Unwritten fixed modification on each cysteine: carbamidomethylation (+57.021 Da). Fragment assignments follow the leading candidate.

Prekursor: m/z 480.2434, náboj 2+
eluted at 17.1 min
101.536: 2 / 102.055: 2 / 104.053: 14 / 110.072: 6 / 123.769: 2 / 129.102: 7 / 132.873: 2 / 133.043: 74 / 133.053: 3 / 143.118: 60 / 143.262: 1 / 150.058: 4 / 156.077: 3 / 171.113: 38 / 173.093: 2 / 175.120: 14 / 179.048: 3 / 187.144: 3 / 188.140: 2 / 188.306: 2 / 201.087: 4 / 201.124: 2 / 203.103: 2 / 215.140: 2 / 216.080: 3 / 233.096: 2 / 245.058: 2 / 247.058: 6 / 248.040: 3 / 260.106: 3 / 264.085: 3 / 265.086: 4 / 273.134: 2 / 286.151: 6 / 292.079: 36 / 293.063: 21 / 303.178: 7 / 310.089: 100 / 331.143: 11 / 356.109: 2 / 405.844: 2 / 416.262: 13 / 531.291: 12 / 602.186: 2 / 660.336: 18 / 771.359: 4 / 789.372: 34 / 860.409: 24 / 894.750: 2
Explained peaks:
102.055 → immonium E
143.118 → a2
171.113 → b2
173.093 → int. AE-CO
175.120 → y1
201.087 → int. AE
286.151 → y2-NH3
303.178 → y2
416.262 → y3
531.291 → y4
660.336 → y5
771.359 → y6-H2O
789.372 → y6
860.409 → y7
Sequences that fit:
1. VAEEDLQR (firm, 99%)
PTMs: none
Monoisotopic mass: 958.4720 Da
Precursor mass error: +0.3 ppm
Share of listed intensity explained: 42%
Backbone bonds with an ion: 7 of 7
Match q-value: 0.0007
Residues the ladder does not order: none

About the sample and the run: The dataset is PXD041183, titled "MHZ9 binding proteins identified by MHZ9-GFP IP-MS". Sample origin: Oryza sativa. Sample details: material: etiolated seedlings; treatment: ethylene; dose: 10 μL/L; time: 8 h ethylene, 2-day-old seedlings; extract: GFP-Trap immunoprecipitation. The protein sample was treated with trypsin for digestion. Instrument | Q Exactive.